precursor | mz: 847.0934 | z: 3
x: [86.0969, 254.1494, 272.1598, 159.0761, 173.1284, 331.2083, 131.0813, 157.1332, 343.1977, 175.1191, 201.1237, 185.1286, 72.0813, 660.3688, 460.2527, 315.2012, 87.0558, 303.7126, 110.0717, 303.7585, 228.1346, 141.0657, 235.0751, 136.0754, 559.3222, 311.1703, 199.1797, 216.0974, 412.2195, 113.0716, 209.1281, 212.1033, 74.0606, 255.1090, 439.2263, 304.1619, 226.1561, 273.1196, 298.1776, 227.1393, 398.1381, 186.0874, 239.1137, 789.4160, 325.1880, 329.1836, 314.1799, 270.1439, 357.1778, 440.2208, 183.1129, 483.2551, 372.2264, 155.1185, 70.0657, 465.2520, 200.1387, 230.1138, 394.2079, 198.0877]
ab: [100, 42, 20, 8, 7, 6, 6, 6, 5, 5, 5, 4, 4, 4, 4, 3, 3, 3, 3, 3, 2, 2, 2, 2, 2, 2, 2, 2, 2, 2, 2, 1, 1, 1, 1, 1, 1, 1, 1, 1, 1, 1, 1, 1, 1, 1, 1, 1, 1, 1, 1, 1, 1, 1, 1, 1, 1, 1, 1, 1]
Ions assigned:
ion	m/z
y1	175.12
y3	331.21
y4	460.25
y5	559.32
y6	660.37
y7	789.42
b2	159.08
b3	272.16
b4	343.20
y3-NH3	314.18
b2-H2O	141.07
b3-H2O	254.15
b4-H2O	325.19
b6-H2O	483.26
a2	131.08
a4	315.20
internal-LA-CO	157.13
internal-SL-CO	173.13
internal-SL-H2O	183.11
internal-LA	185.13
internal-NA	186.09
internal-TN-H2O	198.09
internal-NL-CO	200.14
internal-SL	201.12
internal-AGT-H2O	212.10
internal-TN	216.10
internal-NL	228.13
internal-AGT	230.11
internal-TH	239.11
internal-GTN-H2O	255.11
internal-GTN	273.12
internal-TNL-H2O	311.17
internal-TNL	329.18
internal-NLE	357.18
V immonium	72.08
T immonium	74.06
L/I immonium	86.10
N immonium	87.06
H immonium	110.07
Best match: ASLAGTNLEVTHEEINAETVEGVR
P(correct): 90%
Formula: C106H175N31O41; Intensity explained: 89%; Bond coverage: 9 of 23; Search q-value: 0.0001; Protein match: Carbamoyl phosphate synthase small chain (carA, A0ABN9Z1A2); Protein positions: 299-322; Neutral mass: 2538.258 Da; Order taken from the database: A1-S2, G5-A17, G22-V23

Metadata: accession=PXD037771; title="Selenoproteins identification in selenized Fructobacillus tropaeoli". Taxonomy: Fructobacillus tropaeoli. Sample conditions: strain: CRL 2034; material: cell-free extract; medium: MRSf; time: 24 h growth; extract: size-exclusion chromatography selenium peak fraction, trypsin digest. The peptides result from digestion with trypsin. Mass spectrometer Q Exactive HF, fragmentation HCD.